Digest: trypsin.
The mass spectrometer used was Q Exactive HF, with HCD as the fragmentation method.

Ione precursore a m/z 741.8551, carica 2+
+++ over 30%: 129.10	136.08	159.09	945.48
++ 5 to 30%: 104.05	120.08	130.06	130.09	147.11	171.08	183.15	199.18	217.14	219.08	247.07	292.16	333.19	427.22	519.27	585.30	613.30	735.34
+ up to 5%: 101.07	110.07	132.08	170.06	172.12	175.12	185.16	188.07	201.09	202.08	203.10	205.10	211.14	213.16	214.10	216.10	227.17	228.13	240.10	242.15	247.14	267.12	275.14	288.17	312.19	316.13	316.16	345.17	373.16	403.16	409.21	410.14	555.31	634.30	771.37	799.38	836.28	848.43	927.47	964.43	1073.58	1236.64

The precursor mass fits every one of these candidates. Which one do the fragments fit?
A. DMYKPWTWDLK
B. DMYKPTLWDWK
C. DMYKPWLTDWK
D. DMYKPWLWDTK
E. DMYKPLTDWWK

DMYKPLTDWWK (E). Matches (b and y ions) = 7 for A, 9 for B, 8 for C, 7 for D and 12 for E.

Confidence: 99%
Annotated peaks: 147.11 [y1], 333.19 [y2], 519.27 [y3], 634.30 [y4], 735.34 [y5], 848.43 [y6], 945.48 [y7], 1073.58 [y8], 1236.64 [y9], 247.07 [b2], 410.14 [b3], 964.43 [b8], 129.10 [y1-H2O], 130.09 [y1-NH3], 316.16 [y2-NH3], 927.47 [y7-H2O], 219.08 [a2], 183.15 [internal PL-CO], 211.14 [internal PL], 292.16 [internal YK], 312.19 [internal PLT], 345.17 [internal WW-CO], 373.16 [internal WW], 403.16 [internal TDW], 427.22 [internal PLTD], 613.30 [internal PLTDW], 799.38 [internal PLTDWW], 104.05 [M immonium], 136.08 [Y immonium], 159.09 [W immonium]